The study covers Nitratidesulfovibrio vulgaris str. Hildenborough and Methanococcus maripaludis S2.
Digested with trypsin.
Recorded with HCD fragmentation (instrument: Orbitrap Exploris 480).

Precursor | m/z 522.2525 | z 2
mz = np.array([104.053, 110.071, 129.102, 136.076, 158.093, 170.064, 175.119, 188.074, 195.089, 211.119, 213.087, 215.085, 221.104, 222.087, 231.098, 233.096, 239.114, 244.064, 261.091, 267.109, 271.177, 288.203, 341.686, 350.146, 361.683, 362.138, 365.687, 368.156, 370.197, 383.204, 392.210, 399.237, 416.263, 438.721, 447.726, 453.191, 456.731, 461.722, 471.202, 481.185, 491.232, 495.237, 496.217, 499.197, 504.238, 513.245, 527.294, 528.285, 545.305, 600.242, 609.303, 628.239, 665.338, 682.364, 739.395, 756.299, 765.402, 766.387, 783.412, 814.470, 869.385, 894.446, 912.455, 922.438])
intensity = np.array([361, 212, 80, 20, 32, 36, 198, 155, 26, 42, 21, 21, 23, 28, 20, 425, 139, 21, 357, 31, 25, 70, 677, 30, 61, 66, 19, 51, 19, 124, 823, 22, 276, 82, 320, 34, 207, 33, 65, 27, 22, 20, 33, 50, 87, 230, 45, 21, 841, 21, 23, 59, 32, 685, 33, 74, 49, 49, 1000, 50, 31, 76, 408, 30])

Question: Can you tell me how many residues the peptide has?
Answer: Peptide length = 8 residues.

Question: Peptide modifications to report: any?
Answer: No, there is none to report.

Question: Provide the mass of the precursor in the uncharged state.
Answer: The value is 1042.490 Da, the product of (m/z − 1.00728) and 2.

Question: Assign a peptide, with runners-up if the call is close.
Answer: METHEQIR (prob. 99%)

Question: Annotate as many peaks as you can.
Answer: 175.119 (y1); 288.203 (y2); 416.263 (y3); 545.305 (y4); 682.364 (y5); 341.686 (y5^2+); 783.412 (y6); 392.210 (y6^2+); 912.455 (y7); 456.731 (y7^2+); 261.091 (b2); 362.138 (b3); 499.197 (b4); 628.239 (b5); 756.299 (b6); 869.385 (b7); 158.093 (y1-17); 271.177 (y2-17); 399.237 (y3-17); 527.294 (y4-18); 665.338 (y5-17); 765.402 (y6-18); 766.387 (y6-17); 383.204 (y6-18^2+); 894.446 (y7-18); 447.726 (y7-18^2+); 481.185 (b4-18); 233.096 (a2); 471.202 (a4); 600.242 (a5); 513.245 (parent-18^2+); 211.119 (internal TH-28); 213.087 (internal ET-18); 221.104 (internal TH-18); 231.098 (internal ET); 239.114 (internal TH); 267.109 (internal HE); 350.146 (internal ETH-18); 368.156 (internal ETH); 496.217 (internal THEQ); 104.053 (M immonium); 110.071 (H immonium)

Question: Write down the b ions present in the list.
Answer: b2, b3, b4, b5, b6 and b7.

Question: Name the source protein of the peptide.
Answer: Elongation factor 2 (fusA, Q6LXI2, Methanococcus maripaludis), residues 15 to 22.

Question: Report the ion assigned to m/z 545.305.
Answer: The m/z 545.305 peak is y4, meaning the last 4 residues (EQIR), charge 1+.